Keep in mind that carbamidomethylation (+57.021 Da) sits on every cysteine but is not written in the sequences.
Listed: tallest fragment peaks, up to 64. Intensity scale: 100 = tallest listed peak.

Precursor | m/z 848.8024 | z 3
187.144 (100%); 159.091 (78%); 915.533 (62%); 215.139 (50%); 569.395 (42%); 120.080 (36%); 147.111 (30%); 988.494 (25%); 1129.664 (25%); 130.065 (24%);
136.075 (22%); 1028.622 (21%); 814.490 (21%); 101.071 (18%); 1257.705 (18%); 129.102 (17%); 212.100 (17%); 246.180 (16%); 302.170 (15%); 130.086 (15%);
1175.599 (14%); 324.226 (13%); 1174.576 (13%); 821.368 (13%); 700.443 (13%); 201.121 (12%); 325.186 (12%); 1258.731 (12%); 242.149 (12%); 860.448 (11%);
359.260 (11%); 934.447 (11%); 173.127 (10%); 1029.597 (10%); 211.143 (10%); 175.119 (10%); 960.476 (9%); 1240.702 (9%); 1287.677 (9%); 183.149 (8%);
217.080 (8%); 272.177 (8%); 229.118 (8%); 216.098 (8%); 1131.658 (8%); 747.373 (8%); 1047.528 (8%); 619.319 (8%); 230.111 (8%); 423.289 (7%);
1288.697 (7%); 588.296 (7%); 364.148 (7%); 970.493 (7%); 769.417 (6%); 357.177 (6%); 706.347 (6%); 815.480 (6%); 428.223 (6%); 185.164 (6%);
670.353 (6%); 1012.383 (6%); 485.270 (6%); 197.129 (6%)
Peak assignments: 147.111: y1 +K, 246.180: y2 +V, 359.260: y3 +L, 569.395: y5 +PI, 700.443: y6 +M, 814.490: y7 +N, 915.533: y8 +T, 1028.622: y9 +I, 1129.664: y10 +T, 1257.705: y11 +Q, 215.139: b2 +TL, 302.170: b3 +S, 747.373: b6 +W[Oxidation]KD, 860.448: b7 +I, 988.494: b8 +Q, 1174.576: b9 +W, 1287.677: b10 +L, 129.102: y1-H2O, 130.086: y1-NH3, 1240.702: y11-NH3, 197.129: b2-H2O, 970.493: b8-H2O, 187.144: a2, 173.127: internal-LS-CO, 183.149: internal-PI-CO, 201.121: internal-LS, 211.143: internal-PI, 212.100: internal-QT-H2O, 216.098: internal-TN, 229.118: internal-DI, 230.111: internal-QT, 242.149: internal-IQ, 324.226: internal-PIL, 357.177: internal-DIQ, 485.270: internal-KDIQ, 101.071: Imm-Q, 159.091: Imm-W
Sequences that fit:
1. TLSW[Oxidation]KDIQWLQTITNMPILVK - more likely than not
Precursor neutral mass: 2543.385 Da

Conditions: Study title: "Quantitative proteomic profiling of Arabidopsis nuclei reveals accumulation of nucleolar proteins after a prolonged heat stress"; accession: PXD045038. Biological source: Arabidopsis thaliana. The sample: strain: Col-0; material: seedling nuclei; time: 15-day-old seedlings; medium: MS medium with 1% sucrose; extract: nuclear protein extract. The sample was digested using trypsin. Recorded on Q Exactive Plus.